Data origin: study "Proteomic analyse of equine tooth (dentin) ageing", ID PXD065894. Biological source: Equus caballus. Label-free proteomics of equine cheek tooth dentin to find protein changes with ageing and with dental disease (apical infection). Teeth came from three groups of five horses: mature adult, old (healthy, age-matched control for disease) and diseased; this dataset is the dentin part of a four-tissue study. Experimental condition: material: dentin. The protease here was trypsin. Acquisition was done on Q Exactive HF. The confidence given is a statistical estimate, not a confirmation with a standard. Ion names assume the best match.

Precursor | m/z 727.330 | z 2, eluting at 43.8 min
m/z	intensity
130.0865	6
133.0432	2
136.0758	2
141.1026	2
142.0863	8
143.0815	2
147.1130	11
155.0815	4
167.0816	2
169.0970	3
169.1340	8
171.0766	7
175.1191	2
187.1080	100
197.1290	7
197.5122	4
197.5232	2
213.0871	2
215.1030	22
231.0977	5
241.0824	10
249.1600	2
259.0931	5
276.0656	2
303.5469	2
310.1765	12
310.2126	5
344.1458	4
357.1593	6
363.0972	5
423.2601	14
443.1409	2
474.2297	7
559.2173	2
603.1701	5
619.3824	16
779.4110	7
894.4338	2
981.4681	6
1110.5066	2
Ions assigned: y1 +K = 147.1130, y2 +Y = 310.1765, y3 +L = 423.2601, y5 +PV = 619.3824, y6 +C[+57.0215] = 779.4110, y7 +D = 894.4338, y8 +S = 981.4681, y9 +E = 1110.5066, b2 +DV = 215.1030, b3 +E = 344.1458, y1-NH3 = 130.0865, a2 = 187.1080, int PV-CO = 169.1340, int PV = 197.1290, int EE-CO = 231.0977, int EE-H2O = 241.0824, int EE = 259.0931, int DC[+57.0215] = 276.0656, int PVL = 310.2126, int C[+57.0215]PV = 357.1593, int SDC[+57.0215] = 363.0972, Imm-C(cam) = 133.0432, Imm-Y = 136.0758
Putative IDs:
1. DVEESDC[+57.0215]PVLYK [0.99]
Mods: carbamidomethylation on C7 | Formula: C62H96N14O24S | Intensity explained: 82% | From protein: Histidine-rich glycoprotein (hrg, A0A915VF08) | Taxon: Equus caballus | Specificity: one end was not made by the enzyme | Residues whose order the peaks leave open: D1-V2, P8-V9